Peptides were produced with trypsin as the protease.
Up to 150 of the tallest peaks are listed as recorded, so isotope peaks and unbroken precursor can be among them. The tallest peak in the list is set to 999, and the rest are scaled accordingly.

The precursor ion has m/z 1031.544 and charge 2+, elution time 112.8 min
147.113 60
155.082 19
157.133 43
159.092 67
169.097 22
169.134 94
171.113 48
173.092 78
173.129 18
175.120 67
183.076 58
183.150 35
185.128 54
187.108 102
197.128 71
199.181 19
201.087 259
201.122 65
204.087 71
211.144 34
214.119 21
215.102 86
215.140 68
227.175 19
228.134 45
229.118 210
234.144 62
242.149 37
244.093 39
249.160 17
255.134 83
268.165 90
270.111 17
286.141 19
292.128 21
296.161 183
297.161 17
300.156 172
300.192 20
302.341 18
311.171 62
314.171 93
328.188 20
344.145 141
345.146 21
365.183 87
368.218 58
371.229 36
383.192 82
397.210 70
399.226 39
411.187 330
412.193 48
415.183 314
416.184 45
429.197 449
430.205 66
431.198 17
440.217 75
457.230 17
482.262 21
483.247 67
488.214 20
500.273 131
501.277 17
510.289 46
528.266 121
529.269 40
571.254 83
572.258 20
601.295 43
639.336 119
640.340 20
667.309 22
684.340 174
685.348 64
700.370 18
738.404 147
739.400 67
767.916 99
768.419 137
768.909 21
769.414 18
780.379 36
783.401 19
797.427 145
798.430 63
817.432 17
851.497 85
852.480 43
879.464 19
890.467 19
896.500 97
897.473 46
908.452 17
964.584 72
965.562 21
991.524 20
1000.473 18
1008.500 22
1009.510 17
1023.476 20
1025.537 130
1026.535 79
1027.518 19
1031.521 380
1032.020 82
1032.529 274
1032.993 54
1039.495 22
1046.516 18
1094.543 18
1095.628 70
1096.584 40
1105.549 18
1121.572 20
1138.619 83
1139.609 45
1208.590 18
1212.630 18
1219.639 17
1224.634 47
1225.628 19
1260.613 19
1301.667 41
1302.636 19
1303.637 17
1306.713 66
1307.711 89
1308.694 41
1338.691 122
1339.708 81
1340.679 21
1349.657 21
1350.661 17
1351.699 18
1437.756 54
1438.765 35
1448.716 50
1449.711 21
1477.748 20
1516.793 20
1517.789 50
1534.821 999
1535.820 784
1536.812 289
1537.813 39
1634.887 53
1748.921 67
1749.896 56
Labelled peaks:
y1: 147.11
y2: 234.14
y3: 397.21
y4: 510.29
y5: 639.34
y6: 738.40
y7: 851.50
y8: 964.58
y9: 1095.63
y10: 1224.63
y11: 1338.69
y12: 1437.76
y13: 1534.82
y13^2: 767.92
y14^2: 817.43
y15: 1748.92
b2: 201.09
b3: 314.17
b4: 429.20
b5: 528.27
y13-18: 1516.79
y13-17: 1517.79
b2-18: 183.08
b3-18: 296.16
b4-18: 411.19
a2: 173.09
a5: 500.27
int AI-28: 157.13
int VP-28: 169.13
int AI: 185.13
int DV-28: 187.11
int VP: 197.13
int LI-28: 199.18
int ID-28: 201.12
int VN: 214.12
int DV: 215.10
int LI: 227.18
int ID: 229.12
int NE: 244.09
int AID: 300.16
int PVN: 311.17
int IDV: 328.19
int AIDV: 399.23
int PVNE: 440.22
int NEML: 488.21
int PVNEM: 571.25
int PVNEML: 684.34
b4-18+i: 412.19
a5+i: 501.28
b5+i: 529.27
int PVNEM+i: 572.26
y5+i: 640.34
int PVNEML+i: 685.35
y13^2+i: 768.42
y10+i: 1225.63
y12+i: 1438.77
y13+i: 1535.82
y13+2i: 1536.81
y13+3i: 1537.81
Possible peptides:
- EAIDVPVNEMLIVELYSK, probability 0.99
Bonds covered: 16 of 17; Precursor neutral mass: 2061.073 Da; Stretches of unproven order: E1-A2